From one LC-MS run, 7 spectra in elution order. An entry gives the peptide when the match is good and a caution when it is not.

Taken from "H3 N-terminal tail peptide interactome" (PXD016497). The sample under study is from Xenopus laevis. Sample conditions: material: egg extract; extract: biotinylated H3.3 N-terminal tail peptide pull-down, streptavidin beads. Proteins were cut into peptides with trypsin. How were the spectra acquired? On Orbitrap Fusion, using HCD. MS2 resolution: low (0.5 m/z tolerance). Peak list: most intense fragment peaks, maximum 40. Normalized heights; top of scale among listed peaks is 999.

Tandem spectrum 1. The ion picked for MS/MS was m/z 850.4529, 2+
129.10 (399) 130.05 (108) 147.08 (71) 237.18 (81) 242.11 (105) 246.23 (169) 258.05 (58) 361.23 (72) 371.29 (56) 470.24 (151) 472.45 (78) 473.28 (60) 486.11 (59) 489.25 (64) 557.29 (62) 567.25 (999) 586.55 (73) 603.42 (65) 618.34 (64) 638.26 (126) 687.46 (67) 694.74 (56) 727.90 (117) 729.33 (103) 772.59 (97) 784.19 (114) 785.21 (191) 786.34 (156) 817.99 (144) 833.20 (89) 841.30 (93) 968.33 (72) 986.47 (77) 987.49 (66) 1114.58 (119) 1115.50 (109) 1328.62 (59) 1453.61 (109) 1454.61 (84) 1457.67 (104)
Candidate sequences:
- IKETLKEFYGEDVK via the M+1 peak (near certain)
Molecular formula: C78H123N17O25
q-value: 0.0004
Assignments:
129.10 (399)(y1-H2O) 130.05 (108)(unassigned) 147.08 (71)(y1) 237.18 (81)(unassigned) 242.11 (105)(b2) 246.23 (169)(y2) 258.05 (58)(unassigned) 361.23 (72)(y3) 371.29 (56)(b3) 470.24 (151)(unassigned) 472.45 (78)(unassigned) 473.28 (60)(unassigned) 486.11 (59)(unassigned) 489.25 (64)(unassigned) 557.29 (62)(a5) 567.25 (999)(b5-H2O) 586.55 (73)(unassigned) 603.42 (65)(unassigned) 618.34 (64)(unassigned) 638.26 (126)(unassigned) 687.46 (67)(unassigned) 694.74 (56)(unassigned) 727.90 (117)(unassigned) 729.33 (103)(y12(2+)) 772.59 (97)(unassigned) 784.19 (114)(unassigned) 785.21 (191)(unassigned) 786.34 (156)(unassigned) 817.99 (144)(unassigned) 833.20 (89)(unassigned) 841.30 (93)(prec-H2O(2+)) 968.33 (72)(y8-H2O) 986.47 (77)(y8) 987.49 (66)(unassigned) 1114.58 (119)(y9) 1115.50 (109)(unassigned) 1328.62 (59)(y11) 1453.61 (109)(b12) 1454.61 (84)(b12+i) 1457.67 (104)(y12)

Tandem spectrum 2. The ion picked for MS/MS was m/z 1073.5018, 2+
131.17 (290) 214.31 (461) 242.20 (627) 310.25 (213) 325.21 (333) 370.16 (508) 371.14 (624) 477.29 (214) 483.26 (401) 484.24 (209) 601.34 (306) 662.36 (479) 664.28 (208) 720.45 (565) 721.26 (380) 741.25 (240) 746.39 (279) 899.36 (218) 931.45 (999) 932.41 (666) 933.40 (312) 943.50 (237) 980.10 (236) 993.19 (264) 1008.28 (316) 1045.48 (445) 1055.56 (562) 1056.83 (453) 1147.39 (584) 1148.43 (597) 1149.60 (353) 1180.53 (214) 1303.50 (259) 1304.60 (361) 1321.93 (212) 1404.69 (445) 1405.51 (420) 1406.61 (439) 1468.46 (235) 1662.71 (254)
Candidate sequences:
- IQQLEETGVTDGPDGQNSEK via the M+1 peak (near certain)
Molecular formula: C87H141N25O38
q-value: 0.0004
Assignments:
131.17 (290)(unassigned) 214.31 (461)(a2) 242.20 (627)(b2) 310.25 (213)(unassigned) 325.21 (333)(unassigned) 370.16 (508)(b3) 371.14 (624)(unassigned) 477.29 (214)(y4) 483.26 (401)(b4) 484.24 (209)(unassigned) 601.34 (306)(unassigned) 662.36 (479)(y6) 664.28 (208)(unassigned) 720.45 (565)(unassigned) 721.26 (380)(unassigned) 741.25 (240)(b6) 746.39 (279)(unassigned) 899.36 (218)(b8) 931.45 (999)(y9) 932.41 (666)(y9+i) 933.40 (312)(unassigned) 943.50 (237)(y18-H2O(2+)) 980.10 (236)(unassigned) 993.19 (264)(unassigned) 1008.28 (316)(unassigned) 1045.48 (445)(unassigned) 1055.56 (562)(unassigned) 1056.83 (453)(unassigned) 1147.39 (584)(y11) 1148.43 (597)(unassigned) 1149.60 (353)(unassigned) 1180.53 (214)(unassigned) 1303.50 (259)(y13) 1304.60 (361)(unassigned) 1321.93 (212)(unassigned) 1404.69 (445)(y14) 1405.51 (420)(y14+i) 1406.61 (439)(unassigned) 1468.46 (235)(unassigned) 1662.71 (254)(y16)

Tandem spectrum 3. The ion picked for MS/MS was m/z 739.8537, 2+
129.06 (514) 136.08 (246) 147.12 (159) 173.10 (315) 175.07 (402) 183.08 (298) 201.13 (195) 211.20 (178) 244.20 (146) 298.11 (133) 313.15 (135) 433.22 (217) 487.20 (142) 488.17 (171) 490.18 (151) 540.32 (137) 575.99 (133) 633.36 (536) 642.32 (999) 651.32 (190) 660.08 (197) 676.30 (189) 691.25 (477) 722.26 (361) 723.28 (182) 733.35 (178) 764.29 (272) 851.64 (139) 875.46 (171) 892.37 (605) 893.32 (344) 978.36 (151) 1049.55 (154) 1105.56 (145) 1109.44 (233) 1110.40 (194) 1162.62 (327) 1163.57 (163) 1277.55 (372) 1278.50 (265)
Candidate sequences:
- VTDGGGVQMSIEER via the M+1 peak (near certain)
Molecular formula: C59H100N18O24S
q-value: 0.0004
Assignments:
129.06 (514)(unassigned) 136.08 (246)(unassigned) 147.12 (159)(unassigned) 173.10 (315)(a2) 175.07 (402)(y1) 183.08 (298)(b2-H2O) 201.13 (195)(b2) 211.20 (178)(unassigned) 244.20 (146)(unassigned) 298.11 (133)(b3-H2O) 313.15 (135)(unassigned) 433.22 (217)(y3) 487.20 (142)(b6) 488.17 (171)(unassigned) 490.18 (151)(unassigned) 540.32 (137)(unassigned) 575.99 (133)(unassigned) 633.36 (536)(y5) 642.32 (999)(unassigned) 651.32 (190)(unassigned) 660.08 (197)(unassigned) 676.30 (189)(unassigned) 691.25 (477)(unassigned) 722.26 (361)(unassigned) 723.28 (182)(unassigned) 733.35 (178)(unassigned) 764.29 (272)(y6) 851.64 (139)(unassigned) 875.46 (171)(y7-NH3) 892.37 (605)(y7) 893.32 (344)(y7+i) 978.36 (151)(unassigned) 1049.55 (154)(unassigned) 1105.56 (145)(y10) 1109.44 (233)(unassigned) 1110.40 (194)(unassigned) 1162.62 (327)(y11) 1163.57 (163)(y11+i) 1277.55 (372)(y12) 1278.50 (265)(y12+i)

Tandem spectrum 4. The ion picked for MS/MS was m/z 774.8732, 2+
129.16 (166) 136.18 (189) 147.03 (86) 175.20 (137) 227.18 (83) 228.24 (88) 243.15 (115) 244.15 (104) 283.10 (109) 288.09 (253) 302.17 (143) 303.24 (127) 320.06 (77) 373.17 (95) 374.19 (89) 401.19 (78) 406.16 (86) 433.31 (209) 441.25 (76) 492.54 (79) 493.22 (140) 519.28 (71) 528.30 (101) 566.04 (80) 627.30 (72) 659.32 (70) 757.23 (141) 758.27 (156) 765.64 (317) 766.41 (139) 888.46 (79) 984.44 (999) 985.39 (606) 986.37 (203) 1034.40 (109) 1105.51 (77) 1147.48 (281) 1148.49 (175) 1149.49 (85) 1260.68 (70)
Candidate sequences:
- VGMLYPEMSVHER via the M+1 peak (near certain)
Molecular formula: C67H106N18O20S2
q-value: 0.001
Assignments:
129.16 (166)(a2) 136.18 (189)(immonium Y) 147.03 (86)(unassigned) 175.20 (137)(y1) 227.18 (83)(unassigned) 228.24 (88)(unassigned) 243.15 (115)(unassigned) 244.15 (104)(unassigned) 283.10 (109)(unassigned) 288.09 (253)(b3) 302.17 (143)(unassigned) 303.24 (127)(unassigned) 320.06 (77)(unassigned) 373.17 (95)(a4) 374.19 (89)(unassigned) 401.19 (78)(b4) 406.16 (86)(unassigned) 433.31 (209)(unassigned) 441.25 (76)(y3) 492.54 (79)(unassigned) 493.22 (140)(y8(2+)) 519.28 (71)(unassigned) 528.30 (101)(unassigned) 566.04 (80)(unassigned) 627.30 (72)(y5) 659.32 (70)(unassigned) 757.23 (141)(unassigned) 758.27 (156)(y6) 765.64 (317)(prec-H2O(2+)) 766.41 (139)(unassigned) 888.46 (79)(unassigned) 984.44 (999)(y8) 985.39 (606)(y8+i) 986.37 (203)(unassigned) 1034.40 (109)(unassigned) 1105.51 (77)(unassigned) 1147.48 (281)(y9) 1148.49 (175)(y9+i) 1149.49 (85)(unassigned) 1260.68 (70)(y10)

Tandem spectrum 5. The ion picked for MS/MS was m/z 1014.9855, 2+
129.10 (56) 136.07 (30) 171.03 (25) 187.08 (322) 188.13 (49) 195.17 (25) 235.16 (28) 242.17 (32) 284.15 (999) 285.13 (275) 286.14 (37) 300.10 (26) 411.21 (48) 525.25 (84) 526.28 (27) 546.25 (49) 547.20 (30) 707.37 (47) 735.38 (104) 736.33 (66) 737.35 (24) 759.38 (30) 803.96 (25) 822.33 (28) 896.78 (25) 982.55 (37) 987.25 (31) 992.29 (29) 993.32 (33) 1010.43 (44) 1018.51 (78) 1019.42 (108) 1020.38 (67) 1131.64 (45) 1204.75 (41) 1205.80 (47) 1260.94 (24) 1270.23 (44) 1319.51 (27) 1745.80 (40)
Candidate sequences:
- DTTFKNDSTPPTDNPLPPA via the M+1 peak (very likely)
Molecular formula: C88H134N22O33
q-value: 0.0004
Assignments:
129.10 (56)(unassigned) 136.07 (30)(unassigned) 171.03 (25)(unassigned) 187.08 (322)(y2) 188.13 (49)(unassigned) 195.17 (25)(unassigned) 235.16 (28)(unassigned) 242.17 (32)(unassigned) 284.15 (999)(y3) 285.13 (275)(unassigned) 286.14 (37)(unassigned) 300.10 (26)(b3-H2O) 411.21 (48)(unassigned) 525.25 (84)(unassigned) 526.28 (27)(unassigned) 546.25 (49)(unassigned) 547.20 (30)(unassigned) 707.37 (47)(b6) 735.38 (104)(unassigned) 736.33 (66)(unassigned) 737.35 (24)(unassigned) 759.38 (30)(unassigned) 803.96 (25)(unassigned) 822.33 (28)(b7) 896.78 (25)(unassigned) 982.55 (37)(unassigned) 987.25 (31)(unassigned) 992.29 (29)(b9-H2O) 993.32 (33)(b9-NH3) 1010.43 (44)(b9) 1018.51 (78)(y10) 1019.42 (108)(unassigned) 1020.38 (67)(unassigned) 1131.64 (45)(unassigned) 1204.75 (41)(unassigned) 1205.80 (47)(unassigned) 1260.94 (24)(unassigned) 1270.23 (44)(unassigned) 1319.51 (27)(unassigned) 1745.80 (40)(unassigned)

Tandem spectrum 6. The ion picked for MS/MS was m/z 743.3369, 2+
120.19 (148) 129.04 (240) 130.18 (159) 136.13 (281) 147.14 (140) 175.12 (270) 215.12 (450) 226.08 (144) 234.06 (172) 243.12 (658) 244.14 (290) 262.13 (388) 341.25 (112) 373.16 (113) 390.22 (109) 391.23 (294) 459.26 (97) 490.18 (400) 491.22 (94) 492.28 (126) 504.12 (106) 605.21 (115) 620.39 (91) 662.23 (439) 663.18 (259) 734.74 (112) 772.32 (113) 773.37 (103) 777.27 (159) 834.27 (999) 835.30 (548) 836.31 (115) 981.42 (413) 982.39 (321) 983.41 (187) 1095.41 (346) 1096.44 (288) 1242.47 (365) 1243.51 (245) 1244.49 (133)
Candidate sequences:
- LEFNFGDGDVSER via the M+1 peak (near certain)
Molecular formula: C64H93N17O24
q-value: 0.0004
Assignments:
120.19 (148)(immonium F) 129.04 (240)(unassigned) 130.18 (159)(unassigned) 136.13 (281)(unassigned) 147.14 (140)(unassigned) 175.12 (270)(y1) 215.12 (450)(a2) 226.08 (144)(b2-NH3) 234.06 (172)(unassigned) 243.12 (658)(b2) 244.14 (290)(unassigned) 262.13 (388)(unassigned) 341.25 (112)(unassigned) 373.16 (113)(y3-H2O or b3-NH3) 390.22 (109)(b3) 391.23 (294)(y3) 459.26 (97)(unassigned) 490.18 (400)(y4) 491.22 (94)(y4+i) 492.28 (126)(unassigned) 504.12 (106)(b4) 605.21 (115)(y5) 620.39 (91)(unassigned) 662.23 (439)(y6) 663.18 (259)(unassigned) 734.74 (112)(prec-NH3(2+)) 772.32 (113)(unassigned) 773.37 (103)(unassigned) 777.27 (159)(y7) 834.27 (999)(y8) 835.30 (548)(y8+i) 836.31 (115)(unassigned) 981.42 (413)(y9) 982.39 (321)(y9+i) 983.41 (187)(unassigned) 1095.41 (346)(y10) 1096.44 (288)(y10+i) 1242.47 (365)(y11) 1243.51 (245)(y11+i) 1244.49 (133)(unassigned)

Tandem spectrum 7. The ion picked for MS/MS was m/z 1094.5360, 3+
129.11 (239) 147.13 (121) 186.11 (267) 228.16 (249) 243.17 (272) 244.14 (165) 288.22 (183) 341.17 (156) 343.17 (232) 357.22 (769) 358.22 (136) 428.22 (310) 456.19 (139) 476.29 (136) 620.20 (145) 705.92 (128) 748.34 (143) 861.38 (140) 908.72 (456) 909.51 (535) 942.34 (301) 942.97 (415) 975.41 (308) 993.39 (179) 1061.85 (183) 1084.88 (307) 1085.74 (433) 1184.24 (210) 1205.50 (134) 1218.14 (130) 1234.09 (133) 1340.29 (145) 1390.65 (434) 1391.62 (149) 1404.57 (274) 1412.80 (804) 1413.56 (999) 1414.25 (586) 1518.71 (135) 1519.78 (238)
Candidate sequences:
- IENVPFDVTVLHESPAMAAQHGMVDDGSGKK via the M+2 peak (toss-up)
Assignments:
129.11 (239)(y1-H2O) 147.13 (121)(y1) 186.11 (267)(unassigned) 228.16 (249)(unassigned) 243.17 (272)(b2) 244.14 (165)(unassigned) 288.22 (183)(unassigned) 341.17 (156)(unassigned) 343.17 (232)(unassigned) 357.22 (769)(b3) 358.22 (136)(b3+i) 428.22 (310)(unassigned) 456.19 (139)(b4) 476.29 (136)(y5) 620.20 (145)(unassigned) 705.92 (128)(unassigned) 748.34 (143)(unassigned) 861.38 (140)(unassigned) 908.72 (456)(unassigned) 909.51 (535)(unassigned) 942.34 (301)(y27(3+)) 942.97 (415)(unassigned) 975.41 (308)(y28(3+)) 993.39 (179)(y10) 1061.85 (183)(unassigned) 1084.88 (307)(unassigned) 1085.74 (433)(unassigned) 1184.24 (210)(unassigned) 1205.50 (134)(unassigned) 1218.14 (130)(unassigned) 1234.09 (133)(unassigned) 1340.29 (145)(unassigned) 1390.65 (434)(unassigned) 1391.62 (149)(unassigned) 1404.57 (274)(unassigned) 1412.80 (804)(y27(2+)) 1413.56 (999)(unassigned) 1414.25 (586)(unassigned) 1518.71 (135)(unassigned) 1519.78 (238)(unassigned)